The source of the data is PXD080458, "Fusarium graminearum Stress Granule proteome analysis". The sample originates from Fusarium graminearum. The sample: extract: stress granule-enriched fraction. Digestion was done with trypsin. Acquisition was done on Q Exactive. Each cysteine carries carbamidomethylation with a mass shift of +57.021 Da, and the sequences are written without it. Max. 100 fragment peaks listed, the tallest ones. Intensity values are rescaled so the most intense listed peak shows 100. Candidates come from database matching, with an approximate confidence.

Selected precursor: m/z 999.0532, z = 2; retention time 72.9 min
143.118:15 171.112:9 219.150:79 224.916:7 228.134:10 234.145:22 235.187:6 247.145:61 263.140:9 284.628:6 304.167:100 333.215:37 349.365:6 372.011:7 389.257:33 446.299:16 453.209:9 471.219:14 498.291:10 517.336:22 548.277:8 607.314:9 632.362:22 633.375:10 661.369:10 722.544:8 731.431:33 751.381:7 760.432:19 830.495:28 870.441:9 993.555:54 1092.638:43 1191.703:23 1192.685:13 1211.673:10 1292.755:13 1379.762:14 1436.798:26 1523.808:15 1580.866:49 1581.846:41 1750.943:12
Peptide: FVGIGSGSTVVYVVDAIVSK 99%
Theoretical neutral mass: 1996.0881 Da; Mass error: +1.9 ppm; Matched intensity: 75%; Bonds covered: 17 of 19; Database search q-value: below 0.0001; Protein match: Ribose-5-phosphate isomerase (FUG_LOCUS477669, A0A4U9ES73); Residues: 150-169; Neutral mass: 1996.092 Da; Residues whose order the peaks leave open: F1-V2, S19-K20
Interpreted peaks:
y2	234.145
y3	333.215
y4	446.299
y5	517.336
y6	632.362
y7	731.431
y8	830.495
y9	993.555
y10	1092.638
y11	1191.703
y12	1292.755
y13	1379.762
y14	1436.798
y15	1523.808
y16	1580.866
y18	1750.943
b2	247.145
b3	304.167
a2	219.150
GI-CO internal	143.118
GI internal	171.112
GIG internal	228.134
VY internal	263.140